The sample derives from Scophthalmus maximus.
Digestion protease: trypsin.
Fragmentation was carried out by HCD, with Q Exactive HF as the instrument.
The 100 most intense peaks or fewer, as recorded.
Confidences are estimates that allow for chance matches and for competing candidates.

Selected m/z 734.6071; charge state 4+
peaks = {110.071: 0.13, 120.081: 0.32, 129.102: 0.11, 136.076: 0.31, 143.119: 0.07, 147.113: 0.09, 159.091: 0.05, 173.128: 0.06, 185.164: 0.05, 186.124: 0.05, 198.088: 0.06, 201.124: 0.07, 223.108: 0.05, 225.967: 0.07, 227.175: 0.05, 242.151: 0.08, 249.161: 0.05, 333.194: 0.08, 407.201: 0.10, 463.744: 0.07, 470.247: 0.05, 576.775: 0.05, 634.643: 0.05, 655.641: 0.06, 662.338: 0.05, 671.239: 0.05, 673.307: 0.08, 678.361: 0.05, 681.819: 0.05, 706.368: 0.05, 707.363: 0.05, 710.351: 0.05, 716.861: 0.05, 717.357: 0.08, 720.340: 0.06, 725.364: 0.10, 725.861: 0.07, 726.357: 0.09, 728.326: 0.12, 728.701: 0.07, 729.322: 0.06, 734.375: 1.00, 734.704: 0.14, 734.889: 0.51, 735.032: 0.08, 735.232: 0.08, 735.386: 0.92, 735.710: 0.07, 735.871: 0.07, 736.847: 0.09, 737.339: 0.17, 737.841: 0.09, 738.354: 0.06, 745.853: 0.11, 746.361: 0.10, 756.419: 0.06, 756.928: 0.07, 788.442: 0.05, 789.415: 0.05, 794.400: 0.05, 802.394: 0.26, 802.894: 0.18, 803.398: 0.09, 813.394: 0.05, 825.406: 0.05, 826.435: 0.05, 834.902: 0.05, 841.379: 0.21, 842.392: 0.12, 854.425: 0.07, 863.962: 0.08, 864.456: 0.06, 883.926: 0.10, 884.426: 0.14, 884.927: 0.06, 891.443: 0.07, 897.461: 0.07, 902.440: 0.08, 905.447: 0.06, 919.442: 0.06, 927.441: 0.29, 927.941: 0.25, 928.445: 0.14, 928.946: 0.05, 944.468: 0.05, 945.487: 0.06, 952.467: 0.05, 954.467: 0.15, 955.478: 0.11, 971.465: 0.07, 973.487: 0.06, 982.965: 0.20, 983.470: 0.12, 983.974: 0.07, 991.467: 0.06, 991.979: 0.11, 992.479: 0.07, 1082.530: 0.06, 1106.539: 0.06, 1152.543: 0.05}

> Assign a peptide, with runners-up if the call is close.
1) ADEFHQLLQSYLQQEVDHFHHWK (99%)

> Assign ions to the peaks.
{"147.113": "y1", "333.194": "y2", "470.247": "y3", "891.443": "y6", "681.819": "y10^2", "745.853": "y11^2", "802.394": "y12^2", "883.926": "y13^2", "927.441": "y14^2", "991.467": "y15^2", "841.379": "b7", "954.467": "b8", "1082.530": "b9", "129.102": "y1-H2O", "737.339": "y5-NH3", "673.307": "y10-NH3^2", "736.847": "y11-H2O^2", "982.965": "y15-NH3^2", "1152.543": "b10-NH3", "576.775": "b10-NH3^2", "813.394": "a7", "227.175": "int LL", "242.151": "int QL", "110.071": "imm. H", "120.081": "imm. F", "136.076": "imm. Y", "159.091": "imm. W", "746.361": "y11^2 13C", "802.894": "y12^2 13C", "803.398": "y12^2 13C2", "884.426": "y13^2 13C", "884.927": "y13^2 13C2", "927.941": "y14^2 13C", "928.445": "y14^2 13C2", "928.946": "y14^2 13C3", "955.478": "b8 13C", "983.470": "y15-NH3^2 13C", "983.974": "y15-NH3^2 13C2"}